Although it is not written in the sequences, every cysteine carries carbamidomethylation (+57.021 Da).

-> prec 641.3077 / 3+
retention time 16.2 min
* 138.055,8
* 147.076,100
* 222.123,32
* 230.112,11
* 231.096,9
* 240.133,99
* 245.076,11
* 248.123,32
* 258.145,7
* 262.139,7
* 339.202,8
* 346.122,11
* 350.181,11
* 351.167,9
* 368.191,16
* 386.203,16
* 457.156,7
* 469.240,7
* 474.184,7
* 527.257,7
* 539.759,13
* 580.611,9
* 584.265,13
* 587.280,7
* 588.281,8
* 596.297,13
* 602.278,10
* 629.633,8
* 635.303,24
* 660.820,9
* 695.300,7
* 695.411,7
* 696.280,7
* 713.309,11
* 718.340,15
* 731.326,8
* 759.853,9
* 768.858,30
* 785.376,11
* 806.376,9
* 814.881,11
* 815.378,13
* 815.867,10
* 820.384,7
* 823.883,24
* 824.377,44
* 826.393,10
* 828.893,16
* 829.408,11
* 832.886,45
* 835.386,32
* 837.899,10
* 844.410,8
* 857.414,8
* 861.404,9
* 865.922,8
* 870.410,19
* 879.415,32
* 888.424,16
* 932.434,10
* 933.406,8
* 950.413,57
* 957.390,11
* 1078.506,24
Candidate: EKQTDEIKDTRNESTQ
Certainty: almost certain
Modifications: none
Monoisotopic mass: 1920.9025 Da
Cleavages seen: 10 of 15
Source protein: Alpha-S1-casein (CSN1S1, P47710)
Protein's organism: Homo sapiens
Measured neutral mass: 1920.901 Da
Order not shown by the fragments: E1-K2, T10-S14
Fragment assignments:
* 138.055,8 <unknown>
* 147.076,100 <y1>
* 222.123,32 <unknown>
* 230.112,11 <y2-H2O>
* 231.096,9 <y2-NH3>
* 240.133,99 <b2-H2O>
* 245.076,11 <internal DE>
* 248.123,32 <y2>
* 258.145,7 <b2>
* 262.139,7 <unknown>
* 339.202,8 <unknown>
* 346.122,11 <internal TDE>
* 350.181,11 <unknown>
* 351.167,9 <unknown>
* 368.191,16 <b3-H2O>
* 386.203,16 <b3>
* 457.156,7 <unknown>
* 469.240,7 <b4-H2O>
* 474.184,7 <internal QTDE>
* 527.257,7 <unknown>
* 539.759,13 <y9(2+)>
* 580.611,9 <unknown>
* 584.265,13 <b5-H2O>
* 587.280,7 <unknown>
* 588.281,8 <unknown>
* 596.297,13 <y10(2+)>
* 602.278,10 <b5>
* 629.633,8 <unknown>
* 635.303,24 <precursor-H2O(3+)>
* 660.820,9 <y11(2+)>
* 695.300,7 <unknown>
* 695.411,7 <unknown>
* 696.280,7 <unknown>
* 713.309,11 <b6-H2O>
* 718.340,15 <y12(2+)>
* 731.326,8 <b6>
* 759.853,9 <y13-H2O(2+)>
* 768.858,30 <y13(2+)>
* 785.376,11 <b13-H2O(2+)>
* 806.376,9 <unknown>
* 814.881,11 <unknown>
* 815.378,13 <unknown>
* 815.867,10 <unknown>
* 820.384,7 <unknown>
* 823.883,24 <y14-H2O(2+)>
* 824.377,44 <y14-NH3(2+)>
* 826.393,10 <b7-H2O>
* 828.893,16 <b14-H2O(2+)>
* 829.408,11 <unknown>
* 832.886,45 <y14(2+)>
* 835.386,32 <y7>
* 837.899,10 <b14(2+)>
* 844.410,8 <b7>
* 857.414,8 <unknown>
* 861.404,9 <unknown>
* 865.922,8 <unknown>
* 870.410,19 <unknown>
* 879.415,32 <b15-H2O(2+)>
* 888.424,16 <b15(2+)>
* 932.434,10 <unknown>
* 933.406,8 <unknown>
* 950.413,57 <y8>
* 957.390,11 <unknown>
* 1078.506,24 <y9>

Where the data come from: Sample from Homo sapiens. Precursor fragmentation: HCD.